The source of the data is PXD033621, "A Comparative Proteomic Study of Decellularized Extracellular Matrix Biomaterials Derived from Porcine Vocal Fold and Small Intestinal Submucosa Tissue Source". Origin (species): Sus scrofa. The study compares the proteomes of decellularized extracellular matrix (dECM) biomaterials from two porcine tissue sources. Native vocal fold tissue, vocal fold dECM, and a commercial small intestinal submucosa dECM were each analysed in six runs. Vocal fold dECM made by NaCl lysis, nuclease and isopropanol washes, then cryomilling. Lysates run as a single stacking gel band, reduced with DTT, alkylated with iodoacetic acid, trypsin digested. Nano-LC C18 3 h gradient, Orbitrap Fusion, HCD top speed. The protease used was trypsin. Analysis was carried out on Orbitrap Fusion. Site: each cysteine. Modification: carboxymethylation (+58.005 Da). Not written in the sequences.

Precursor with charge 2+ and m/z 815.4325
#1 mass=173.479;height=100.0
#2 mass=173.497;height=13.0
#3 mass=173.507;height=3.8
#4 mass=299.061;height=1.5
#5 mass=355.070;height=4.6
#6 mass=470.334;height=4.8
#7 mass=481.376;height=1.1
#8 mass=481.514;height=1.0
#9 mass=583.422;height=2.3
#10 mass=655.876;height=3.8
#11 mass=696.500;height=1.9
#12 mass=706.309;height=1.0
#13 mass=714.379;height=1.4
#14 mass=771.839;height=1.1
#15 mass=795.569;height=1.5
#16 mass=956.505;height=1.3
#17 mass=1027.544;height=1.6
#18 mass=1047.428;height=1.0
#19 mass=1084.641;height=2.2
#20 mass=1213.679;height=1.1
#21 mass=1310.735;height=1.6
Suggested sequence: FGDPECQVILPLLK 90%
PTMs: only the fixed ones | Molecular formula: C75H120N16O22S | Error: +1.3 ppm | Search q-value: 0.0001 | Order taken from the database: F1-D3, C6-Q7, P11-K14
Fragment annotation: y(4) = 470.334, y(5) = 583.422, y(11)^2 = 655.876, y(6) = 696.500, y(7) = 795.569, b(9) = 1047.428, y(9) = 1084.641, y(10) = 1213.679, y(11) = 1310.735